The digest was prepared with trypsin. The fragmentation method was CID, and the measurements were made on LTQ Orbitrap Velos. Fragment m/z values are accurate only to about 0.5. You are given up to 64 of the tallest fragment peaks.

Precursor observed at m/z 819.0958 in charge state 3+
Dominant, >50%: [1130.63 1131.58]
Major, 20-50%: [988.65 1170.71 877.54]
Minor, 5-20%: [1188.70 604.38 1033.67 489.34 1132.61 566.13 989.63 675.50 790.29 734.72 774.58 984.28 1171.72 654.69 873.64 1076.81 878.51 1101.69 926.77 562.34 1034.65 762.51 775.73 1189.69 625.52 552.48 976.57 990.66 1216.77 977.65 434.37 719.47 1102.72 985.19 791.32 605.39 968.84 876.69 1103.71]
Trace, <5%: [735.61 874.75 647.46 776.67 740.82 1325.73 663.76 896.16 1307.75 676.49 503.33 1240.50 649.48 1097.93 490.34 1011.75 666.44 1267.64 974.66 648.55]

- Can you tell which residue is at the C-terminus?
  That is arginine (R).

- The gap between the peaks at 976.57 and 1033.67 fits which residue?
  The gap is 57.10, which matches glycine (G), residue mass 57.02.

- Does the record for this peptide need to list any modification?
  Yes. Modification(s): an iTRAQ 8-plex tag on the N-terminus.

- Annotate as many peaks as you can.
  y11 (1130.63) | y11 iso1 (1131.58) | b6 (988.65) | b8-H2O (1170.71) | y8 (877.54) | b8 (1188.70) | y5 (604.38) | y10 (1033.67) | y4 (489.34) | y11++ (566.13) | b6 iso1 (989.63) | b3 (675.50) | b12++ (790.29) | y14++ (734.72) | b4 (774.58) | b16++ (984.28) | b5 (873.64) | y8 iso1 (878.51) | b7 (1101.69) | b15++ (926.77) | b2 (562.34) | y10 iso1 (1034.65) | b4 iso1 (775.73) | b8 iso1 (1189.69) | y12-H2O++ (625.52) | y9 (976.57) | b1 (434.37) | y6 (719.47) | b7 iso1 (1102.72) | y5 iso1 (605.39) | b5 iso1 (874.75) | a3 (647.46) | b9 (1325.73) | b9-H2O (1307.75) | b3 iso1 (676.49) | y4 iso1 (490.34) | y19++ (1011.75) | y12 (1267.64)

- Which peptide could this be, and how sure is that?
    (itraq8)-EQIVVDLSHPGVSADDQVSR (very high)

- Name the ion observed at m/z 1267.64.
  You are looking at y12 at m/z 1267.64, which corresponds to the last 12 residues (HPGVSADDQVSR), charge 1+.

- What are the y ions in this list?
  y4, y5, y6, y8, y9, y10, y11, y12, y14 and y19.